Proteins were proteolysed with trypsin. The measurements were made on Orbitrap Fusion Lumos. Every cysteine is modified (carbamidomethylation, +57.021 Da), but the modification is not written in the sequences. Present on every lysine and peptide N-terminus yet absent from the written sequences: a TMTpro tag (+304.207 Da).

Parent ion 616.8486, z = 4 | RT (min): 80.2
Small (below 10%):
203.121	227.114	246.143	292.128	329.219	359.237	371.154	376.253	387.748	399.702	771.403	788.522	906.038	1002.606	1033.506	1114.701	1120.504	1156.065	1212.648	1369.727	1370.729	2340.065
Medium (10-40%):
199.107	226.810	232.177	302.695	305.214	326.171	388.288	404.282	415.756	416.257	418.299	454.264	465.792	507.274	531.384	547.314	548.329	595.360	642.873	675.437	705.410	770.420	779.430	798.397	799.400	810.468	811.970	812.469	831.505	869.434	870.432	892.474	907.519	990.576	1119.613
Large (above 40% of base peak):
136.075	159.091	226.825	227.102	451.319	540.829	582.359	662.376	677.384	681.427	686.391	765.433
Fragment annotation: 159.091 (imm(W)); 199.107 (PE-CO internal); 227.102 (PE internal); 292.128 (FGS internal); 305.214 (whole tag); 326.171 (PEV internal); 404.282 (b1); 451.319 (y1); 454.264 (y5++); 540.829 (b4++); 582.359 (y2); 642.873 (b6++); 677.384 (b7-H2O++); 681.427 (y3); 686.391 (b7++); 770.420 (b8-H2O++); 779.430 (b8++); 810.468 (y4); 892.474 (b10++); 907.519 (y5)
Sequences that fit:
1. VEDKFGSWPEVMK, 0.99
Modifications: only the fixed ones | Cleavages seen: 9 of 12 | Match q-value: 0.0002 | Observed mass: 2463.365 Da